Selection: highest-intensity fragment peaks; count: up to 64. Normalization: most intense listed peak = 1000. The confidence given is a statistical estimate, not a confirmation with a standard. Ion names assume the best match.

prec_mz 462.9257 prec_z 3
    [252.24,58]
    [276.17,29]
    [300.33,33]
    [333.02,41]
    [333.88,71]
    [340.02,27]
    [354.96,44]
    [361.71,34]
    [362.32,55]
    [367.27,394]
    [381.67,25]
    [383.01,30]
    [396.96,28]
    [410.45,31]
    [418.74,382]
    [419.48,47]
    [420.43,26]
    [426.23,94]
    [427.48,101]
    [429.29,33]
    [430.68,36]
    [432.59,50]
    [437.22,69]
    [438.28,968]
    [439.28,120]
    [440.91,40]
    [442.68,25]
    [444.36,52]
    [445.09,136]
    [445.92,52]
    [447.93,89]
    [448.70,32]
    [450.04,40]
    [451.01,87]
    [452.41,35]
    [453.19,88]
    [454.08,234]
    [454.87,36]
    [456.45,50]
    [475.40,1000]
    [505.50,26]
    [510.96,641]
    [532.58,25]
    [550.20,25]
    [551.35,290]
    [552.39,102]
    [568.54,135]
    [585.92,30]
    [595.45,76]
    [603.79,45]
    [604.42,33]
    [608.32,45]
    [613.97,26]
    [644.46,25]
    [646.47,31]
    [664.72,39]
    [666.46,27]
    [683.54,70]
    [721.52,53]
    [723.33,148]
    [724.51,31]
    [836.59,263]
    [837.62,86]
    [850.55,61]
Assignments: 252.24 y2; 367.27 y3; 438.28 y4; 551.35 y5; 721.52 y7; 595.45 b6; 666.46 b7; 723.33 b8; 836.59 b9; 418.74 b9^2; 475.40 b10^2; 510.96 b11^2; 568.54 b12^2; 646.47 y6-18; 439.28 y4 isotope; 552.39 y5 isotope; 724.51 b8 isotope; 837.62 b9 isotope
Possible identities: {"HVGMAVAGLLADAR[Label:13C(6)]": "very high"}
Mods: a heavy SILAC label on R14
Precursor mass error: +0.6 ppm
Intensity explained: 67%
Protein match: Proteasome subunit alpha type-3 (Psma3, O70435)
Position in protein: 73-86

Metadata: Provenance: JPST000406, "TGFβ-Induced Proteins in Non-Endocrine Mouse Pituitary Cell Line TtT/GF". In terms of species, the sample is from Mus musculus. Conditions of this sample: strain: TtT/GF; material: cultured cells; silac mix: vehicle (light) and TGFβ (heavy); fraction: fraction 12. Proteins were cut into peptides with trypsin. The instrument used was LTQ Orbitrap. Fragments were measured at unit resolution, so match them within 0.5 m/z.